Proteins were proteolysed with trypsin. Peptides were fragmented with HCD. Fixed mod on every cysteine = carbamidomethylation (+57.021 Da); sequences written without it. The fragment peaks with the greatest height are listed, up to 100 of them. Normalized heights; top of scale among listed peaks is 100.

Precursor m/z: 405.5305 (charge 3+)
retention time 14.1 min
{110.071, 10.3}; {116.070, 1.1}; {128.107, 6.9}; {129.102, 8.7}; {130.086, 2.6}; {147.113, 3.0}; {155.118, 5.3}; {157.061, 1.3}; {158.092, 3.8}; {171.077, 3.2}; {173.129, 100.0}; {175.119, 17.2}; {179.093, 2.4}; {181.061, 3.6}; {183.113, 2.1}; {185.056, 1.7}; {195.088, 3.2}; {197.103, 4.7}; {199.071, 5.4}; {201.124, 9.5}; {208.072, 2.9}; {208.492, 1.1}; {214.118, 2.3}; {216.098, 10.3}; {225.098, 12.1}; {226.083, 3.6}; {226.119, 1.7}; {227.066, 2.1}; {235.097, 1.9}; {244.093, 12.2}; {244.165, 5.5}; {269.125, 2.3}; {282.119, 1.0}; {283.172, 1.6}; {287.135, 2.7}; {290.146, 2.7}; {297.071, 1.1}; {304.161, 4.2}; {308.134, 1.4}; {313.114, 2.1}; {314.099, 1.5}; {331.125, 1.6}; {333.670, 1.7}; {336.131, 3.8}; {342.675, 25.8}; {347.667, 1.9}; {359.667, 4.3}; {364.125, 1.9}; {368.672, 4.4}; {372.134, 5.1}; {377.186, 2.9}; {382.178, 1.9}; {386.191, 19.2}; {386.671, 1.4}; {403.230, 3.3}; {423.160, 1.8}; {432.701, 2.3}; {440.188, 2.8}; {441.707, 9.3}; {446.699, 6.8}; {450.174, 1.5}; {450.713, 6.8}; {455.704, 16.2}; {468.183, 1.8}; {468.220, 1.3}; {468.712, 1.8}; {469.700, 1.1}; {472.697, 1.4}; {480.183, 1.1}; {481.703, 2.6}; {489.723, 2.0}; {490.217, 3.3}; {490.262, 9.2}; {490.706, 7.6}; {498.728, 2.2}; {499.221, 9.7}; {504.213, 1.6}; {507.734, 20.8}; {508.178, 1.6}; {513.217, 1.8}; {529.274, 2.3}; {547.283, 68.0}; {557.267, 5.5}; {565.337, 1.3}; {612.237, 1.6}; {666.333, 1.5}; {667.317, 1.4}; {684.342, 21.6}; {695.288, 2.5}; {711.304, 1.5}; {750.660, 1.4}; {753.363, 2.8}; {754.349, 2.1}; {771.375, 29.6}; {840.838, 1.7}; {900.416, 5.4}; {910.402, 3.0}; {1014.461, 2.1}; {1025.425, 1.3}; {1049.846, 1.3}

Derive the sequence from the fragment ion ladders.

In neutral form, the 3+ precursor at m/z 405.5305 has a mass of 1213.570 Da.

y-ion series, C-terminus onward, starting at 19.018 (water plus a proton):
y1 175.119: +156.101 = R
y2 304.161: +129.042 = E
y3 403.230: +99.069 = V
y4 490.262: +87.032 = S
y5 547.283: +57.021 = G
y6 684.342: +137.059 = H
y7 771.375: +87.033 = S
y8 900.416: +129.041 = E
y9 1014.461: +114.045 = N
The whole peptide (MH+) lies 200.12 above the last y ion, matching maybe L/I + S, or T + V; order not shown

These singly charged ions give only part of the sequence: [gap 200.12]NESHGSVER.

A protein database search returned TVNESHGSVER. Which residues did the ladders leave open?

200.12: TV, 200.116 by calculation
Calculated mass 1213.569 Da; observed 1213.570 Da.

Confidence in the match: secure, 99%
Fragment annotation:
mz,ion
175.119,y1
304.161,y2
403.230,y3
490.262,y4
547.283,y5
684.342,y6
342.675,y6^2
771.375,y7
386.191,y7^2
900.416,y8
450.713,y8^2
1014.461,y9
507.734,y9^2
557.267,y10^2
201.124,b2
158.092,y1-NH3
287.135,y2-NH3
529.274,y5-H2O
666.333,y6-H2O
667.317,y6-NH3
333.670,y6-H2O^2
753.363,y7-H2O
754.349,y7-NH3
377.186,y7-H2O^2
441.707,y8-H2O^2
498.728,y9-H2O^2
499.221,y9-NH3^2
183.113,b2-H2O
173.129,a2
195.088,internal-HG
197.103,internal-SH-CO
214.118,internal-VN
216.098,internal-NE-CO
225.098,internal-SH
226.083,internal-NE-H2O
244.093,internal-NE
282.119,internal-SHG
313.114,internal-NES-H2O
331.125,internal-NES
468.183,internal-NESH
110.071,imm H